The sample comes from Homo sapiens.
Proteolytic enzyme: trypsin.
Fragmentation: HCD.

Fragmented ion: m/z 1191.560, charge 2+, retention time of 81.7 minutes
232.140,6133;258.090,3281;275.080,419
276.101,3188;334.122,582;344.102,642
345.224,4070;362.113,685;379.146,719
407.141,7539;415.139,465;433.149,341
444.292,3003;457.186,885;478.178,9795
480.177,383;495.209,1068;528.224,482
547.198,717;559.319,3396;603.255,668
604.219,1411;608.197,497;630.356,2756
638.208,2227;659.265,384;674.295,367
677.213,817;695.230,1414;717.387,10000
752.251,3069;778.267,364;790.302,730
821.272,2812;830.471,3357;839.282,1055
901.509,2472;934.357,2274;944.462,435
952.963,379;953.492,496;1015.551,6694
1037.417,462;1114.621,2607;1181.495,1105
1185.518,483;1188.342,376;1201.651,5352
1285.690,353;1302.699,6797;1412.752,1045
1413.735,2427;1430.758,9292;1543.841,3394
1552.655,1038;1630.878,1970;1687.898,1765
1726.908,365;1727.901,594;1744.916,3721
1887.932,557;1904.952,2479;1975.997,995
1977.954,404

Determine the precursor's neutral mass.
Neutral mass = 2 × (m/z − 1.00728) = 2381.105 Da.

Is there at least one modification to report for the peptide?
Yes. What should be reported: carbamylation on the N-terminus and carbamidomethylation on C5.

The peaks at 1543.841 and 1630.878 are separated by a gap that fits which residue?
The spacing of 87.037 matches serine (S), whose residue mass is 87.032.

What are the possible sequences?
(carb)-TMMAC(cam)GGSIQTSVNALSADVLGR
Conf.: 99%
Lower-ranked matches: -

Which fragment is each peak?
232.140 y2, 345.224 y3, 444.292 y4, 559.319 y5, 630.356 y6, 717.387 y7, 830.471 y8, 901.509 y9, 1015.551 y10, 1114.621 y11, 1201.651 y12, 1302.699 y13, 1430.758 y14, 1543.841 y15, 1630.878 y16, 1687.898 y17, 1744.916 y18, 1904.952 y19, 1975.997 y20, 276.101 b2, 407.141 b3, 478.178 b4, 638.208 b5, 695.230 b6, 752.251 b7, 839.282 b8, 1552.655 b15, 1412.752 y14-H2O, 1413.735 y14-NH3, 1726.908 y18-H2O, 1727.901 y18-NH3, 1887.932 y19-NH3, 944.462 y19-NH3^2, 258.090 b2-H2O, 677.213 b6-H2O, 821.272 b8-H2O, 934.357 b9-H2O, 379.146 a3, 275.080 int C(cam)GG, 334.122 int MMA, 362.113 int C(cam)GGS

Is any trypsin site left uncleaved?
None present.